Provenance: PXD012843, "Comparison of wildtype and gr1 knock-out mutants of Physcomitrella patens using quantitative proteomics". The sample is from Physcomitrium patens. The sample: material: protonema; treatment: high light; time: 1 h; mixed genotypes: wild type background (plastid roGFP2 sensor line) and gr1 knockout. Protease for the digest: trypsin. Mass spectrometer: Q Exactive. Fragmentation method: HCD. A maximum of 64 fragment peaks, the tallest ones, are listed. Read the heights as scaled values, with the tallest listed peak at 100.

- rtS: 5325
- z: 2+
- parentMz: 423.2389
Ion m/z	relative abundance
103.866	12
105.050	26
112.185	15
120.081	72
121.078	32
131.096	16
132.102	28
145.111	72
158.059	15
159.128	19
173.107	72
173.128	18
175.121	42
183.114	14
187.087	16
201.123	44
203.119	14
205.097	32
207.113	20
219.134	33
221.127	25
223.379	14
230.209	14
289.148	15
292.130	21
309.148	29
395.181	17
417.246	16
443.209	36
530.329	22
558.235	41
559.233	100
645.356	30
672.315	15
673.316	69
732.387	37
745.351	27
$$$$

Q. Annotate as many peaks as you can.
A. 175.121 y1 | 417.246 y3 | 530.329 y4 | 645.356 y5 | 732.387 y6 | 201.123 b2 | 183.114 b2-H2O | 173.128 a2

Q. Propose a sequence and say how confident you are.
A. LSDLLER (prob. 95%)